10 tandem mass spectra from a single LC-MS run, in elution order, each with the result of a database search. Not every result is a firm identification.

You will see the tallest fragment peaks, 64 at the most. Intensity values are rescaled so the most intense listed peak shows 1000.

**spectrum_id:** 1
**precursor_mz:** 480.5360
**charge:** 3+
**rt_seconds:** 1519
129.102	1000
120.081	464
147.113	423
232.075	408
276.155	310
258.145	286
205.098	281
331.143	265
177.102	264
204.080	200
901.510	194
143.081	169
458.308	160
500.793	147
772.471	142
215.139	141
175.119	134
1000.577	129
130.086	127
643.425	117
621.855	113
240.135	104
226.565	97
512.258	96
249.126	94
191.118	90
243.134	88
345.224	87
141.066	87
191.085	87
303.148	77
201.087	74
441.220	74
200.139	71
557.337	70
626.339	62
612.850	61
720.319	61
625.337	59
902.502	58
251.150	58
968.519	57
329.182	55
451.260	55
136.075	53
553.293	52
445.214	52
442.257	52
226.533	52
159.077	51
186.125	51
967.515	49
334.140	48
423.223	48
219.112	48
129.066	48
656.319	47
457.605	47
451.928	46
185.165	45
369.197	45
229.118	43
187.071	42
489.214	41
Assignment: EDAFAGESM[+15.9949]AHMK
How sure: long shot, 30%
Could also be: EDAFAGESMAHM[+15.9949]K (long shot, 15%)
Positional isomers that this scan does not fully resolve.
Ion assignments for the first candidate: imm F at 120.08, y1-H2O at 129.10, y1-NH3 at 130.09, y1 at 147.11, y9^2 at 489.21, y6-CH4SO at 656.32, y6 at 720.32

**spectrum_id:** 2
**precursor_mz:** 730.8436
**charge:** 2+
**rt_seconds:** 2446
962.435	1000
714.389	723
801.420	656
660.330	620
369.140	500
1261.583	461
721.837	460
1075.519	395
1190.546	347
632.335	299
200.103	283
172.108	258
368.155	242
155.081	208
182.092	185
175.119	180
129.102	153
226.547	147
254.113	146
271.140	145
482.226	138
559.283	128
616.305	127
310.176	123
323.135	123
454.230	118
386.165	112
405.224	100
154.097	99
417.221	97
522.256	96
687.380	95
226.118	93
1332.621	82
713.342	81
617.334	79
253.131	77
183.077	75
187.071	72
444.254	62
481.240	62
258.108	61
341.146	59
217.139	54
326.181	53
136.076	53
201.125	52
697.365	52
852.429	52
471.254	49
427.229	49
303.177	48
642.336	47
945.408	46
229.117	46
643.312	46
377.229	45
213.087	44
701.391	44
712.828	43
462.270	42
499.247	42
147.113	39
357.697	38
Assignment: no confident match

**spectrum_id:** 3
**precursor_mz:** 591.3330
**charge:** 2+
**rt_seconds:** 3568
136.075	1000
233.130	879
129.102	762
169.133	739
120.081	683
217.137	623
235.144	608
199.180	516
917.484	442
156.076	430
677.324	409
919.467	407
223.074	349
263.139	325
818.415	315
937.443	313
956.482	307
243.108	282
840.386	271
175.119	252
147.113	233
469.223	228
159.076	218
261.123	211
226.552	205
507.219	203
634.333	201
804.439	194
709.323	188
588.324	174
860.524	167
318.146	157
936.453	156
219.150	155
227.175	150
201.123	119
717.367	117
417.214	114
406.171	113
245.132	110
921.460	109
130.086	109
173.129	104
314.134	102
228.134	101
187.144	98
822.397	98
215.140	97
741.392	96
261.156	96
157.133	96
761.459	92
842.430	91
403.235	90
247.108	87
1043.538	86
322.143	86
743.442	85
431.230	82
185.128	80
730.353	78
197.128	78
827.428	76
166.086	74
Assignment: KIAAIYTVVM[+15.9949]G
How sure: toss-up, 40%
Ion assignments: imm Y at 136.08, y2-CH4SO at 159.08, y2 at 223.07, y3 at 322.14, b7-H2O at 743.44, b7 at 761.46, b8 at 860.52

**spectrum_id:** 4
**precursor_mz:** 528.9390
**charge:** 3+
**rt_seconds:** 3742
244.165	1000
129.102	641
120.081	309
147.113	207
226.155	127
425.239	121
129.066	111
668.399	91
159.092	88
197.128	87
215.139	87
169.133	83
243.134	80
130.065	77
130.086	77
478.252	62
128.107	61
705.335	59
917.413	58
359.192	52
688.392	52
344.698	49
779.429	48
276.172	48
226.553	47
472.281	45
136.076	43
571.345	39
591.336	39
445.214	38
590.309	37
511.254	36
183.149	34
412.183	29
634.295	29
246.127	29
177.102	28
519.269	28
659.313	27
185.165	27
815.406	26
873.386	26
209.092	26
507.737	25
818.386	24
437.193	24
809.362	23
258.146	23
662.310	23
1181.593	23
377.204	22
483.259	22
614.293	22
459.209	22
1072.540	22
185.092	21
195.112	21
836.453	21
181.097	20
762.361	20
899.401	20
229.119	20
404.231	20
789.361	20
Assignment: AGFKWDTE[-18.0106]PVIDPK
How sure: toss-up, 60%
Could also be: AGFKWDT[-18.0106]EPVIDPK (long shot, 25%)
Positional isomers that this scan does not fully resolve.
From protein: ABC-type dipeptide transport system, periplasmic component (Ferpe_1462, H9UDD8); Residues: 402-415
Ion assignments for the first candidate: imm F at 120.08, b2 at 129.07, y1-H2O at 129.10, y1-NH3 at 130.09, y1 at 147.11, imm W at 159.09, internal-PV-CO at 169.13, internal-E[-18.0106]P-CO at 181.10, internal-PV at 197.13, internal-E[-18.0106]P at 209.09, y2-H2O at 226.16, internal-ID at 229.12, y2 at 244.17, internal-FK at 276.17, y3 at 359.19, b4 at 404.23, internal-PVID at 425.24, b8^2 at 459.21, y4 at 472.28, b9^2 at 507.74, internal-GFKW at 519.27, y5 at 571.35, b5 at 590.31, y6 at 668.40, b6 at 705.34, y7 at 779.43, b7-NH3 at 789.36, b8-H2O at 899.40, b8 at 917.41, y10 at 1181.59

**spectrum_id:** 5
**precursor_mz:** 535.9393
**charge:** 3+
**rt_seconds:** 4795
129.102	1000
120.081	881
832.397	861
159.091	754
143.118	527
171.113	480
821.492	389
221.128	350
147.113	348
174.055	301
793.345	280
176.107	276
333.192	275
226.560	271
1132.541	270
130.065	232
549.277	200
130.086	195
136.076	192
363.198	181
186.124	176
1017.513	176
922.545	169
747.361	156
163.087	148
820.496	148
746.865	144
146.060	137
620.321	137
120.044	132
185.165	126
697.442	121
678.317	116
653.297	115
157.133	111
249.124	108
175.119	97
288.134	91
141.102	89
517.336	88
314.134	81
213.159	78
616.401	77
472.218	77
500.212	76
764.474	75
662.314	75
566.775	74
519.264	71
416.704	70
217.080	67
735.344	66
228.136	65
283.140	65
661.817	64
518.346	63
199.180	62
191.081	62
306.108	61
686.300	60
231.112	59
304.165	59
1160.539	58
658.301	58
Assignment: IGLW[+3.9949]DGKPDTWWK
How sure: toss-up, 45%
Could also be: LGLW[+3.9949]DGKPDTWWK (toss-up, 45%)
Leucine and isoleucine cannot be told apart here.
Ion assignments for the first candidate: y1-H2O at 129.10, y1-NH3 at 130.09, a2 at 143.12, y1 at 147.11, imm W at 159.09, b2 at 171.11, internal-PDT at 314.13, y2 at 333.19, y6^2 at 416.70, internal-PDTW at 500.21, y9^2 at 566.78, y4 at 620.32, y10-NH3^2 at 653.30, y10^2 at 661.82, y10^2 isotope at 662.31, y5 at 735.34, y12^2 at 746.87, y12^2 isotope at 747.36, y6 at 832.40, y8 at 1017.51, y9 at 1132.54

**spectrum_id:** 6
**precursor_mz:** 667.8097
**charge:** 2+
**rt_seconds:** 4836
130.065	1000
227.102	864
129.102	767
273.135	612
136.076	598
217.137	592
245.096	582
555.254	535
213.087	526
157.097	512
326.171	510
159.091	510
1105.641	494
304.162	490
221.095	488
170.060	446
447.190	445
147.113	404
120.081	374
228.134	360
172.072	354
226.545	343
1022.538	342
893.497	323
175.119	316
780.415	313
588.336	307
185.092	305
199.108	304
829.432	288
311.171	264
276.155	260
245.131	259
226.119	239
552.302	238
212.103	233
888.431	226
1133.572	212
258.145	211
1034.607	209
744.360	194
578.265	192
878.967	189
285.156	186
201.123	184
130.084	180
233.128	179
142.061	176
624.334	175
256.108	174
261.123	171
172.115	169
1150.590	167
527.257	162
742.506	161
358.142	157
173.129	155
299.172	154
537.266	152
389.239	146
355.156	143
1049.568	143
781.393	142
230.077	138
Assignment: YGLPM[+15.9949]PNVPEMA
How sure: toss-up, 55%
Ion assignments: imm Y at 136.08, b2 at 221.10, y4 at 447.19, b5 at 578.27, b8 at 888.43

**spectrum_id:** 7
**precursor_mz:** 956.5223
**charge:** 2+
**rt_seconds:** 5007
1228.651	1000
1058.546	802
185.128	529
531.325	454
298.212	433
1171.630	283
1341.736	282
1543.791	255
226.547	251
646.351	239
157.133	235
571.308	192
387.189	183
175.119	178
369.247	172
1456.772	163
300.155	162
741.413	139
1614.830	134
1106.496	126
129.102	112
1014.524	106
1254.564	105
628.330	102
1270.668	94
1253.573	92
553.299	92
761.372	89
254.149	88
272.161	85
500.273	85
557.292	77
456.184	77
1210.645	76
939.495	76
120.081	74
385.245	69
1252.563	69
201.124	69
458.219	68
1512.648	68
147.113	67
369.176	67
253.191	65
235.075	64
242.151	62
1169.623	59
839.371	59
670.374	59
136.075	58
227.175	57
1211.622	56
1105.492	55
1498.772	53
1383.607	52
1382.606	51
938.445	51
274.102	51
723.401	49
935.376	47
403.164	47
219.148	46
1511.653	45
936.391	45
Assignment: AILASDLGLTPVN[+0.9840]DGTVVR
How sure: near certain, 98%
Elemental formula: C83H142N22O29; From protein: Ribosome-recycling factor (frr, H9U9N7); Residues: 80-98
Ion assignments: a2 at 157.13, y1 at 175.12, b2 at 185.13, internal-TV at 201.12, internal-IL at 227.18, internal-LAS-H2O at 254.15, internal-LAS at 272.16, internal-ASD at 274.10, b3 at 298.21, b4 at 369.25, internal-ILAS at 385.25, internal-LASD at 387.19, y5 at 531.33, b6-H2O at 553.30, b6 at 571.31, y6 at 646.35, b8-H2O at 723.40, b8 at 741.41, y7 at 761.37, y9-H2O at 939.50, y10 at 1058.55, y11 at 1171.63, y12-H2O at 1210.65, y12-NH3 at 1211.62, y12 at 1228.65, y13 at 1341.74, y14 at 1456.77, y15 at 1543.79, y16 at 1614.83

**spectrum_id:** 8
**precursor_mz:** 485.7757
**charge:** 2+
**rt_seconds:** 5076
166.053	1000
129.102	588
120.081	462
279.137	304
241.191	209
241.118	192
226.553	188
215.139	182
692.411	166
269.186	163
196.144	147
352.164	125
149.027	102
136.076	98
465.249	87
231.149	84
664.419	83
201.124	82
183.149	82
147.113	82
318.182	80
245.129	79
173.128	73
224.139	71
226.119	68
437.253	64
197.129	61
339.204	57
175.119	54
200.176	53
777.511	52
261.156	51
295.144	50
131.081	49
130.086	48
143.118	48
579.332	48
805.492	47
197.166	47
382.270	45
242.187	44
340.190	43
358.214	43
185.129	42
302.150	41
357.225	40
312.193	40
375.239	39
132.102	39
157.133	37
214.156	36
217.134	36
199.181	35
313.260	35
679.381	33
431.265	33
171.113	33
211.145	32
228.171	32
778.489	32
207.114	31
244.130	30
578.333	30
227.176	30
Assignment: KVFFGLLM[+15.9949]
How sure: near certain, 99%
Elemental formula: C48H75N9O10S; From protein: Glycosidase (Ferpe_1926, H9UEN2); Residues: 308-315
Ion assignments: imm F at 120.08, y1 at 166.05, a2 at 200.18, b2-NH3 at 211.15, y2-CH4SO at 215.14, b2 at 228.17, y2 at 279.14, internal-FGL at 318.18, internal-FFG at 352.16, b3-H2O at 357.23, b3-NH3 at 358.21, b3 at 375.24, internal-FGLL at 431.27, internal-FFGL at 465.25, b5 at 579.33, a6 at 664.42, y6-CH4SO at 679.38, b6 at 692.41, b7 at 805.49

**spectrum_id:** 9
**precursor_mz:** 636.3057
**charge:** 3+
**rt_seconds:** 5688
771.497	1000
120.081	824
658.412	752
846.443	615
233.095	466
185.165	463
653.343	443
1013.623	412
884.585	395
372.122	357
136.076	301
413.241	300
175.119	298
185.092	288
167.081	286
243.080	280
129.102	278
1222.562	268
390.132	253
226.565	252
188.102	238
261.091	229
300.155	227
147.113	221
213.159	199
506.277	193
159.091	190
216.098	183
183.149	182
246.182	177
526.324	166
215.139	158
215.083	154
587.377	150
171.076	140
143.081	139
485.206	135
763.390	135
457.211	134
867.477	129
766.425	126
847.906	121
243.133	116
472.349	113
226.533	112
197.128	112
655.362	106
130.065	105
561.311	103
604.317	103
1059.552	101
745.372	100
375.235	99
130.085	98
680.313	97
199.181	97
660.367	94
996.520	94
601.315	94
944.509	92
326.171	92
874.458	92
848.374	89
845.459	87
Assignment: VLMGFHGTWDW[+15.9949]SWIR
How sure: long shot, 35%
Ion assignments: imm F at 120.08, imm W at 159.09, y1 at 175.12, a2 at 185.17, b2 at 213.16, y4 at 561.31, y10^2 at 680.31, y5-H2O at 745.37, y5 at 763.39, y9 at 1222.56

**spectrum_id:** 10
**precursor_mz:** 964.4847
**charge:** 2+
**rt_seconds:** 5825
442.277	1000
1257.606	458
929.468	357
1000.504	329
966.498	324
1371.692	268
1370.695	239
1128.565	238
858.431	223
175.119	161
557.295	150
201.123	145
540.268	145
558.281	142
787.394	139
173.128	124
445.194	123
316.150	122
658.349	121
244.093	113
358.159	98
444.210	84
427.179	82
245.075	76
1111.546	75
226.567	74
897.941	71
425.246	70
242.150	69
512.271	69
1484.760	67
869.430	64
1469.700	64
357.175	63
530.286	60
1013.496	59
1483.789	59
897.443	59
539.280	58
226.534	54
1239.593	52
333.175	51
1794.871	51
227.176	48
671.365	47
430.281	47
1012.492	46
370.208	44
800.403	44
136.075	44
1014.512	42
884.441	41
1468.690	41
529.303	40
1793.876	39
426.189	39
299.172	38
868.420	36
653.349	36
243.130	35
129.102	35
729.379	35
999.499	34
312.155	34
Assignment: SLDQ[+0.9840]LIEQAAAETDPAVR
How sure: very likely, 95%
Elemental formula: C81H134N22O32; From protein: ABC-type dipeptide transport system, periplasmic component (Ferpe_0761, H9UBI5); Residues: 544-561
Ion assignments: a2 at 173.13, y1 at 175.12, b2 at 201.12, internal-LI at 227.18, internal-DQ[+0.9840] at 245.08, b3 at 316.15, internal-LDQ[+0.9840] at 358.16, y4-NH3 at 425.25, b4-H2O at 427.18, y4 at 442.28, b4 at 445.19, b5-H2O at 540.27, b5 at 558.28, b6-H2O at 653.35, y6 at 658.35, b6 at 671.37, y7 at 787.39, b7 at 800.40, y8 at 858.43, y9 at 929.47, b9 at 999.50, y10 at 1000.50, y11-NH3 at 1111.55, y11 at 1128.57, y12-H2O at 1239.59, y12 at 1257.61, y13 at 1370.70, y13 isotope at 1371.69, b14-H2O at 1468.69, b14-H2O isotope at 1469.70

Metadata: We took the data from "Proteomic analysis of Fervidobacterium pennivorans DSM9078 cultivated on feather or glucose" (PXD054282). Sample species: Fervidobacterium pennivorans DSM 9078. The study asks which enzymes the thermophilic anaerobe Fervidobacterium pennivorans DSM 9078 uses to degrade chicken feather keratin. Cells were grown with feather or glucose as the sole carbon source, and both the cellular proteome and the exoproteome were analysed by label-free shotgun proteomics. Proteins were extracted by bead-beating, briefly run into SDS-PAGE as a single band, alkylated and digested with trypsin. Peptides were analysed on an Orbitrap Exploris 480 in data-dependent mode and quantified by spectral counting. Sample details: strain: DSM 9078; genome: CP003260. The proteins underwent trypsin digestion. MS instrument: Orbitrap Exploris 480.